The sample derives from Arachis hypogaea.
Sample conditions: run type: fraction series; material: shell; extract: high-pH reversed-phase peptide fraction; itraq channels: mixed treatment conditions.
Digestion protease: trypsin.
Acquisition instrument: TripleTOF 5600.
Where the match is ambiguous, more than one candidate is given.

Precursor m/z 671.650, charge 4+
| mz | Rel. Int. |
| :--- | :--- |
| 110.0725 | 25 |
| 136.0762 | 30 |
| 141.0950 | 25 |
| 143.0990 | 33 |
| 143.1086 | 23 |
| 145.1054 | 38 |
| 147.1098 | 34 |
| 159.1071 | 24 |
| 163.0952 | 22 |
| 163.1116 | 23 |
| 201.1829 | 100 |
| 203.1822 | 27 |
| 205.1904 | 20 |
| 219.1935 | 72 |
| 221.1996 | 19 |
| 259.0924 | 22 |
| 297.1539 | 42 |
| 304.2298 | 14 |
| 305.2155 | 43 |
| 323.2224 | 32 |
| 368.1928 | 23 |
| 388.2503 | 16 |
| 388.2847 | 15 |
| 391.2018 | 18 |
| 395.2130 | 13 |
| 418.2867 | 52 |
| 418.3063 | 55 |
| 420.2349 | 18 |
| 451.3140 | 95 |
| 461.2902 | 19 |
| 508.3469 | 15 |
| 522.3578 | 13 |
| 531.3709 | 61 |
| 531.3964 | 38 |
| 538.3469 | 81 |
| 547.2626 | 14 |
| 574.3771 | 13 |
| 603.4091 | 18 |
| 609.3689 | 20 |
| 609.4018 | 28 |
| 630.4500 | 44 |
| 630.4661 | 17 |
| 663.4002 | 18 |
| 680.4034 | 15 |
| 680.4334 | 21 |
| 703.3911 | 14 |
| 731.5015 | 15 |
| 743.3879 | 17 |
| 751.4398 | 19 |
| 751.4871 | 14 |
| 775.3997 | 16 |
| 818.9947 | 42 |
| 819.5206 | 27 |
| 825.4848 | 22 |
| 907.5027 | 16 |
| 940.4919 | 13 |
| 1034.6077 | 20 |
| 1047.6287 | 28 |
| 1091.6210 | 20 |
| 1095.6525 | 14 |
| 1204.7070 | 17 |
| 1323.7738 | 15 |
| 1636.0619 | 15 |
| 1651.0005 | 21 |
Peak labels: 297.1539 -> internal PAQ, 368.1928 -> internal PAQA, 451.3140 -> y1, 531.3709 -> b2, 538.3469 -> y2, 603.4091 -> internal GIK(itraq8), 630.4500 -> b3, 663.4002 -> y4-NH3, 680.4334 -> y4, 731.5015 -> b4, 818.9947 -> b10^2, 1034.6077 -> b7, 1047.6287 -> y8, 1091.6210 -> b8, 1204.7070 -> b9
Shortlist:
- (itraq8)-LLVTSSEGIK(itraq8)PAQAAASK(itraq8) | confident
Chemical formula: C98[13C]21H207N30[15N]3O35 | Explained intensity: 31% | Bond coverage: 10 of 17 | Measured neutral mass: 2682.571 Da | Order not fixed by the main ion series: L1-L2, S5-E7, P11-A14